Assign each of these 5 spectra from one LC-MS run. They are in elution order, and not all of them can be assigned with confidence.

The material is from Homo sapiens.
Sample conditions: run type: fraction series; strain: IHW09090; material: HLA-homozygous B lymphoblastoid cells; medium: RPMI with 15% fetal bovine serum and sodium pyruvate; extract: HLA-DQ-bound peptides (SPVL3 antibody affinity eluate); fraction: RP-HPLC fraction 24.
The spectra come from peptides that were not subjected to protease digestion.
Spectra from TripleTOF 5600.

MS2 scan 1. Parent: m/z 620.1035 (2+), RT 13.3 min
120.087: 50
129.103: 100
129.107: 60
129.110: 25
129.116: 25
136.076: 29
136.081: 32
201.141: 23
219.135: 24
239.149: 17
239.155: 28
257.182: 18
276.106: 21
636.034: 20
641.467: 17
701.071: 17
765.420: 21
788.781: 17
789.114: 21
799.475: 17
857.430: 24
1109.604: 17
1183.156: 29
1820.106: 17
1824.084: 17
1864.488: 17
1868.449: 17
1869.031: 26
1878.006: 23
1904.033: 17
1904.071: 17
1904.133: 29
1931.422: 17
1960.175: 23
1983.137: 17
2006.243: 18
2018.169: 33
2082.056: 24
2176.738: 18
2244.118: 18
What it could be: no confident match

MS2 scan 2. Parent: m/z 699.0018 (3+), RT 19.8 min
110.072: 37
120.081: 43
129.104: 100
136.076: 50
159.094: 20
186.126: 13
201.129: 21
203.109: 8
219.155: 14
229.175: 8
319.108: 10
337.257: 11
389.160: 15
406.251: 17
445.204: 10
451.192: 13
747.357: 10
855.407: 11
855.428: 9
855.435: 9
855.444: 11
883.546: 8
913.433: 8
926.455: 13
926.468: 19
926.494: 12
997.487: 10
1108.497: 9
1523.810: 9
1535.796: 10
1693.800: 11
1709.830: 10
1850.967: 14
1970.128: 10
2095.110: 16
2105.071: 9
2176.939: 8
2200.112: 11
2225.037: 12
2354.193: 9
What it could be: none found

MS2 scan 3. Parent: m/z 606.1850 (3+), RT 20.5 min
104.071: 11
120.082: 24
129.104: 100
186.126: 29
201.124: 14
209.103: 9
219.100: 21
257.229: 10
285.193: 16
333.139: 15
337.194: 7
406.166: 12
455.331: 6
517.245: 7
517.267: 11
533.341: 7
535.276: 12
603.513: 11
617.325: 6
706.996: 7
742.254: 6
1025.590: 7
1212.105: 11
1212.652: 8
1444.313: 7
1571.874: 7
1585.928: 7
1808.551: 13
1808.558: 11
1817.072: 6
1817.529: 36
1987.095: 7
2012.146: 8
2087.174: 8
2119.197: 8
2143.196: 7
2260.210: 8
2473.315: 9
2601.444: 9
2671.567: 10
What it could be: unidentified

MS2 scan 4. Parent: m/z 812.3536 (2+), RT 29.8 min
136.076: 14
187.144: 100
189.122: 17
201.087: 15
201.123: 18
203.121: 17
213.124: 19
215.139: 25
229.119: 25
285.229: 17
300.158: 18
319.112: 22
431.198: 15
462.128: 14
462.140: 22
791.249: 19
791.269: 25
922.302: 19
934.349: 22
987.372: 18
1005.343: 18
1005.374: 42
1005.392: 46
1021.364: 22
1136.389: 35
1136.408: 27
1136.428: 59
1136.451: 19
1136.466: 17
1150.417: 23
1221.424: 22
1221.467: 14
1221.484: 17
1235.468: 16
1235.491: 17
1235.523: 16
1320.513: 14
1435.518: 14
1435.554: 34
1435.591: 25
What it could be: not identified

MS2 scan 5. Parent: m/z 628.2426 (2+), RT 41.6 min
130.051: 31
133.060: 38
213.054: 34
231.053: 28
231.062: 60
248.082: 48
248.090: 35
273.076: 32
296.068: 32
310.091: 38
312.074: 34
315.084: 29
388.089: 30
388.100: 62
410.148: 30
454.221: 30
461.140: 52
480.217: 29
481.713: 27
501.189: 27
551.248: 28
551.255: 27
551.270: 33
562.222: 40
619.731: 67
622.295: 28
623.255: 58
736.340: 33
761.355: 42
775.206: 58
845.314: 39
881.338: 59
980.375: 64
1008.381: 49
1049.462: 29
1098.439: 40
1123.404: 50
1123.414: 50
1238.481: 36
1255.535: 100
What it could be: not identified